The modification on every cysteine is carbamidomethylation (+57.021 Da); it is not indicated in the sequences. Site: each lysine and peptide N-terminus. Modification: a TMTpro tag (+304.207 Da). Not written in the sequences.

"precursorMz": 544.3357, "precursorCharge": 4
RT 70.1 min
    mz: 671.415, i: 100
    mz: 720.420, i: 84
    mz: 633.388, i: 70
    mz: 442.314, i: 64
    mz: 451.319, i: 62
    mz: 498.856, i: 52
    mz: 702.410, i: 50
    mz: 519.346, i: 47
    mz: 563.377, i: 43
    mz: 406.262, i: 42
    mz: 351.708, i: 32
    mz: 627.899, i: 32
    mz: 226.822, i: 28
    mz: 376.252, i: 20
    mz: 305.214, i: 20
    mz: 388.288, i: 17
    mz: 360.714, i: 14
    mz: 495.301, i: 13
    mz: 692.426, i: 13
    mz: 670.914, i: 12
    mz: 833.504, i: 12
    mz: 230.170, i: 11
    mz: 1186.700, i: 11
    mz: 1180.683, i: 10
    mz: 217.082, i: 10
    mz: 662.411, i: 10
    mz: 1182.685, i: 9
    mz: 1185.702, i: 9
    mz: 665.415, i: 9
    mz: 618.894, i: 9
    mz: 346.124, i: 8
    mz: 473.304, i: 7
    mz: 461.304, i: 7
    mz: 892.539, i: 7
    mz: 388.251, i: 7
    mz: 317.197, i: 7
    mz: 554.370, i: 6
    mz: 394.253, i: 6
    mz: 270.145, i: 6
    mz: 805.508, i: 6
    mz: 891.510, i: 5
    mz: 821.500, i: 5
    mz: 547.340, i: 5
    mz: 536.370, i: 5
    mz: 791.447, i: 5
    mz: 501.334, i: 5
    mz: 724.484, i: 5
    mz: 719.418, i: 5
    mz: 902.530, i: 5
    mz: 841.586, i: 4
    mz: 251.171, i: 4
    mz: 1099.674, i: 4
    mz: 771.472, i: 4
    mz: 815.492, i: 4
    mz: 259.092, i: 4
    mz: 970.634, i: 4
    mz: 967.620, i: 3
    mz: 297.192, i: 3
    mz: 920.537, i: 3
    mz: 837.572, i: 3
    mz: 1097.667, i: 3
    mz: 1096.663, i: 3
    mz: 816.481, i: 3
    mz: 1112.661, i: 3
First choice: TLNSLSEELKK (0.99)
PTMs: only the fixed ones | Calculated mass: 2173.3140 Da | Intensity explained: 72% | Species: Bdellovibrio bacteriovorus | Order taken from the database: none
Ions assigned:
217.082	internal SE
259.092	internal EE
305.214	cleaved tag
346.124	internal SEE
406.262	b1
442.314	y2++
451.319	y1
498.856	y3++
501.334	b2-H2O
519.346	b2
554.370	y4-H2O++
563.377	y4++
618.894	y5-H2O++
627.899	y5++
633.388	b3
662.411	y6-H2O++
671.415	y6++
692.426	a4
702.410	b4-H2O
720.420	b4
771.472	y8++
805.508	a5
815.492	b5-H2O
816.481	b5-NH3
833.504	b5
892.539	a6
902.530	b6-H2O
920.537	b6

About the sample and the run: The specimen is from Bdellovibrio bacteriovorus HD100. Recorded for this sample: strain: HD100 and K-12 MG1655; material: cell pellet; genotype: wild type; medium: Ca/HEPES buffer. Proteolysis: trypsin. The mass spectrometer was Orbitrap Fusion Lumos.